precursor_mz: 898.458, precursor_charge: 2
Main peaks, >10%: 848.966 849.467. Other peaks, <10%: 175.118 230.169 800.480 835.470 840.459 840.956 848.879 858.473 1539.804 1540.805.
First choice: [+229.1629]-NAS[+79.9663]EERPQAAGK[+229.1629]
How sure: 0.60
Next best: something unlisted [0.40]
Measured neutral mass: 1794.901 Da
What each peak is:
precursor-H3PO4^2	849.467
cleaved tag	230.169
y6	800.480

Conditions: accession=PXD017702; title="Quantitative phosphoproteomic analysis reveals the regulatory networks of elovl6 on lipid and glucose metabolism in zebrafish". Organism: Danio rerio. Sample conditions: material: liver; extract: IMAC phosphopeptide enrichment; tmt mix: wild type and elovl6 knockout livers. For digestion, trypsin was used. Mass spectrometer: Q Exactive Plus. Fragmentation method: HCD.